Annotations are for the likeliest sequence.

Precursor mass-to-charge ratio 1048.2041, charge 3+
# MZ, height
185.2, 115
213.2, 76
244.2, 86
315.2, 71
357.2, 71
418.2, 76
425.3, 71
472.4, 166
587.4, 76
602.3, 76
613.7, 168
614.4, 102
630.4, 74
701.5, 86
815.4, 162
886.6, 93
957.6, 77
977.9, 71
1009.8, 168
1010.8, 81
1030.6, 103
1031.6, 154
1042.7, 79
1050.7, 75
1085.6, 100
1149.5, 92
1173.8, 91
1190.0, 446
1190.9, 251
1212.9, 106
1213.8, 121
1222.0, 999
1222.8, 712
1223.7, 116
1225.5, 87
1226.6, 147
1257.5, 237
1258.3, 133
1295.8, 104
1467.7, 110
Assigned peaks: a2+ at 185.2; b2+ at 213.2; y4+ at 472.4; y5+ at 587.4; a6+ at 602.3; b6+ at 630.4; b7+ at 701.5; y8+ at 957.6; y28+++ at 977.9; y18++ at 1009.8; y9+ at 1085.6; b23-NH3++ or b23-H2O++ at 1149.5; y23++ or b24++ at 1222.0; y24++ at 1257.5; y11+ at 1295.8
ID: LVSSNEAPGGNVSGTTDM(+15.99)NPIKEQIDLLVK
Assignment confidence: highly likely
Molecular formula: C133H224N36O49S | Calculated monoisotopic mass: 3141.5864 Da | Precursor mass error: +1.3 ppm | Bond coverage: 9 of 29 | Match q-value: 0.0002 | Observed mass: 3141.590 Da | Order not fixed by the main ion series: L1-V2, S3-E6, P8-V12, S13-N19, P20-I21, E23-I25, L27-K30

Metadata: An anaerobic enrichment culture dominated by Acetobacterium wieringae (with a minor Comamonas sp.) was grown on H2/bicarbonate with or without isoprene to find proteins involved in isoprene reduction to methylbutene. Label-free comparative metaproteomics of replicate cultures from both conditions was combined with metagenome-assembled genomes. Recorded for this sample: organism: enrichment culture (Acetobacterium wieringae and Comamonas sp.); material: cells; medium: H2/bicarbonate minimal medium; treatment: no isoprene; time: 10 days. The peptides come from proteins digested with trypsin. Peptides were fragmented with HCD and the spectra were recorded on Orbitrap Fusion Lumos. Fragment masses are of low resolution, good to about 0.5 m/z.